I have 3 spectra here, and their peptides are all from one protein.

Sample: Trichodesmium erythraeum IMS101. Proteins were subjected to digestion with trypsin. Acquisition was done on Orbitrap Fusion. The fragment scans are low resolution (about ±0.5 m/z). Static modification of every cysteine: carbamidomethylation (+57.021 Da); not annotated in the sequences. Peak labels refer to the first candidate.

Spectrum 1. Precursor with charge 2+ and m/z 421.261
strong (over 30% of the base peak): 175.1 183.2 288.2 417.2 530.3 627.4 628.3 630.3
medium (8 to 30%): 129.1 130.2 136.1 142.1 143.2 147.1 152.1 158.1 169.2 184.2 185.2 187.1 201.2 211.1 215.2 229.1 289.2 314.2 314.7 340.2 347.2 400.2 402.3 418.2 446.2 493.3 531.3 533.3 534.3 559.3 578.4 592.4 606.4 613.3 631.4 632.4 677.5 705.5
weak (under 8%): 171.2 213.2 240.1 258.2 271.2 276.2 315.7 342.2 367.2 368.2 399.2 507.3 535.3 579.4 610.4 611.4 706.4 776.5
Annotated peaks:
627.4 → y5
530.3 → y4
417.2 → y3
628.3 → y5 iso1
288.2 → y2
175.1 → y1
187.1 → a2
531.3 → y4 iso1
314.2 → y5++
418.2 → y3 iso1
215.2 → b2
400.2 → y3-NH3
610.4 → y5-NH3
271.2 → y2-NH3
399.2 → y3-H2O
Candidate sequences:
* LTPIELR, 99%

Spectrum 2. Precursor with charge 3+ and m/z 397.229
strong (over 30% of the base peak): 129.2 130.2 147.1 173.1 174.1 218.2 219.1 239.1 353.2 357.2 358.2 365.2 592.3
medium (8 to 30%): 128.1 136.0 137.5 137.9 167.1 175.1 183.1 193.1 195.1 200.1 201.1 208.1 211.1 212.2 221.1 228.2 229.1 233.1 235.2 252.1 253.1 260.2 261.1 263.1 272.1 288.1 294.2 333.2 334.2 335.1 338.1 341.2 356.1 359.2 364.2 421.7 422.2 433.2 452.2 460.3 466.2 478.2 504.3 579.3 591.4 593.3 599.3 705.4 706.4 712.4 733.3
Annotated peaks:
129.2 → y1-H2O
219.1 → a2
147.1 → y1
357.2 → b6++
365.2 → y3
353.2 → y6++
218.2 → y2
705.4 → y6
421.7 → y7++
591.4 → y5
478.2 → y4
200.1 → y2-H2O
706.4 → y6 iso1
460.3 → y4-H2O
599.3 → b5
712.4 → b6
Candidate sequences:
* FVTHNLLFAK, 99%

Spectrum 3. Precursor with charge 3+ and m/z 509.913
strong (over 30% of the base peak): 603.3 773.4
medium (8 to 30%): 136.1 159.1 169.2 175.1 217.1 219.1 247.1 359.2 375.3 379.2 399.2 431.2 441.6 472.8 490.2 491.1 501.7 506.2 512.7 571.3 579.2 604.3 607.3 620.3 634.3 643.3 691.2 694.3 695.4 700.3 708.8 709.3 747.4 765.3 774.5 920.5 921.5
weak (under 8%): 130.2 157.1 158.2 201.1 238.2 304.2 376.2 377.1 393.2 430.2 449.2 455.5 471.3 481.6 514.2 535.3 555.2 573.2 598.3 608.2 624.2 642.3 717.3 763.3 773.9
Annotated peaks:
603.3 → b11++
175.1 → y1
694.3 → y6
765.3 → y7
379.2 → y3
607.3 → y5
490.2 → y4-H2O
159.1 → Imm-W
747.4 → y7-H2O
501.7 → b9-H2O++
598.3 → b5-H2O
763.3 → b6
430.2 → b4
158.2 → y1-NH3
157.1 → y1-H2O
608.2 → y5 iso1
Candidate sequences:
* ATEQWFASVEGFR, 99%

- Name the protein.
  Isoleucine--tRNA ligase (ileS, Q10YK7).

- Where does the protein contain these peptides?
  LTPIELR (120-126), ATEQWFASVEGFR (427-439), FVTHNLLFAK (983-992).

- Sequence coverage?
  3% of the sequence (30 out of 1152 residues).